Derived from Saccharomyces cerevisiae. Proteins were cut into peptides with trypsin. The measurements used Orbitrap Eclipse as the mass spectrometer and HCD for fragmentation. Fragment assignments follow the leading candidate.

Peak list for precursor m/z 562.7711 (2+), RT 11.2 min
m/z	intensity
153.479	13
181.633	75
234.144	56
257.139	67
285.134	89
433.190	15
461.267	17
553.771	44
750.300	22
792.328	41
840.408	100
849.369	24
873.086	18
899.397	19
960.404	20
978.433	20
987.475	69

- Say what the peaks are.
  y2	234.144
y4	461.267
y7	840.408
y8	987.475
b2	285.134
b6	792.328
b8	978.433
a2	257.139
prec-H2O^2	553.771

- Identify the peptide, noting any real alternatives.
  {"HFYSEQVSK": "99%"}

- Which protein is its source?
  Transcriptional regulatory protein UME1 (UME1, Q03010), residues 338 to 346.

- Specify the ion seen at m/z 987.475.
  Ion: y8. m/z: 987.475. Corresponds to the last 8 residues (FYSEQVSK), charge 1+.

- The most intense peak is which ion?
  At m/z 840.408 the ion is y7, which denotes the last 7 residues (YSEQVSK), charge 1+.

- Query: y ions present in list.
  y2, y4, y7 and y8.